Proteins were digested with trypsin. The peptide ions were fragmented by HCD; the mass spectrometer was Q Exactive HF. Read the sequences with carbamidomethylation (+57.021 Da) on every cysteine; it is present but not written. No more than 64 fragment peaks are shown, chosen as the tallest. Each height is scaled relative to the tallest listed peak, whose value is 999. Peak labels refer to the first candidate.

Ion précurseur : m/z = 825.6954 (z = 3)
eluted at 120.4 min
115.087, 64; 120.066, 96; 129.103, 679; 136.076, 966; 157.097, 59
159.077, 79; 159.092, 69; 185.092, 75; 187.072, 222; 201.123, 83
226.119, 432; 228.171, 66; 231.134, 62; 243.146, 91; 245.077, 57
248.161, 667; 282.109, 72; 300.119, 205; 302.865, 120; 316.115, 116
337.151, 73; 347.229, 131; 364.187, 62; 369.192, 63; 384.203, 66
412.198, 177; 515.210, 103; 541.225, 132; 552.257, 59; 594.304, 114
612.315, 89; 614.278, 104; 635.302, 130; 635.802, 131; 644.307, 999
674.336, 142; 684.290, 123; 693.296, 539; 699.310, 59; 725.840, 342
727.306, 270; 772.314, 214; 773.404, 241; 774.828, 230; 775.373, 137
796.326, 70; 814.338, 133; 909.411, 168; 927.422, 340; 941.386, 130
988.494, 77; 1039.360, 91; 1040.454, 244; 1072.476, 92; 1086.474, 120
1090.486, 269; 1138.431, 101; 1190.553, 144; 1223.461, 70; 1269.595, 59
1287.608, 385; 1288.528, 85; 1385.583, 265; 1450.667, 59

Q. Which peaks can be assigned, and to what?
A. 120.066 [y1], 248.161 [y2], 347.229 [y3], 772.314 [y6], 1086.474 [y9], 1288.528 [y11], 1385.583 [y12], 693.296 [y12(2+)], 774.828 [y13(2+)], 187.072 [b2], 316.115 [b3], 541.225 [b5], 727.306 [b6], 814.338 [b7], 927.422 [b8], 1090.486 [b9], 231.134 [y2-NH3], 674.336 [y6-H3PO4], 773.404 [y7-H3PO4], 988.494 [y9-H3PO4], 1190.553 [y11-H3PO4], 1287.608 [y12-H3PO4], 644.307 [y12-H3PO4(2+)], 684.290 [y12-H2O(2+)], 1450.667 [y13-H3PO4], 725.840 [y13-H3PO4(2+)], 796.326 [b7-H2O], 909.411 [b8-H2O], 1072.476 [b9-H2O], 159.077 [a2], 699.310 [a6], 157.097 [internal PS-CO], 185.092 [internal PS], 201.123 [internal SL], 226.119 [internal PQ], 228.171 [internal VK], 245.077 [internal DE], 282.109 [internal PSD-H2O], 300.119 [internal PSD], 364.187 [internal SLY], 412.198 [internal PQW], 515.210 [internal PSDSQ], 612.315 [internal PQWSL], 614.278 [internal PSDSQV], 775.373 [internal PQWSLY], 136.076 [Imm-Y], 159.092 [Imm-W]

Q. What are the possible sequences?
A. ADEPQWSLYPSDSQVS[+79.9663]EEVKT (99%)

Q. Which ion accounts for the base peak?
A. Identity of m/z 644.307: y12-H3PO4(2+) - the last 12 residues (PSDSQVSEEVKT), charge 2+ after loss of phosphoric acid.